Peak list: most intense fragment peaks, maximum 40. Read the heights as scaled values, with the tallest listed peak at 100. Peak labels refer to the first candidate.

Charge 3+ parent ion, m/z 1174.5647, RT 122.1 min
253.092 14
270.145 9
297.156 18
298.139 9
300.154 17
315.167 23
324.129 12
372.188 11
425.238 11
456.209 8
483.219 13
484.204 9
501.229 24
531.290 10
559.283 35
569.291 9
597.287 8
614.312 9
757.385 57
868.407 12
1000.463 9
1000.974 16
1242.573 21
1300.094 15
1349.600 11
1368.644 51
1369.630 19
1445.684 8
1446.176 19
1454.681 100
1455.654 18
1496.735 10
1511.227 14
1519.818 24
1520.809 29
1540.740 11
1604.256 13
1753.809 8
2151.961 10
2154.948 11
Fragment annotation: 531.29 = y4; 757.39 = y6 +PE; 1368.64 = y11; 1496.74 = y12 +K; 1753.81 = y14 +EQ; 2154.95 = y18; 1242.57 = y21++ +SEL; 1300.09 = y22++ +D; 1349.60 = y23++ +V; 1454.68 = y25++ +PL; 1511.23 = y26++ +L; 1604.26 = y28++ +GE; 315.17 = b3 +NSL; 372.19 = b4 +G; 501.23 = b5 +E; 614.31 = b6 +L; 868.41 = y7-NH3; 1445.68 = y25-H2O++; 1446.18 = y25-NH3++; 297.16 = b3-H2O; 298.14 = b3-NH3; 483.22 = b5-H2O; 484.20 = b5-NH3; 597.29 = b6-NH3; 300.15 = int(LGE); 425.24 = int(PLVD)
Putative peptide: NSLGELPLVDSELSGQEEQKPEEQQPEQQQK [probable, 90%]
Molecular formula: C147H237N41O59
Calculated mass: 3520.6805 Da
Bond coverage: 13 of 30
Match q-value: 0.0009
Taxon: Caenorhabditis elegans
Residues whose order the peaks leave open: N1-L3, P7-L8, S11-L13, S14-E17, E18-Q19, P21-Q25, P26-E27, Q28-K31

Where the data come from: Species in the dataset: Caenorhabditis elegans and Homo sapiens. The enzyme used for digestion was trypsin. Fragment spectra were generated by HCD and measured on Q Exactive HF.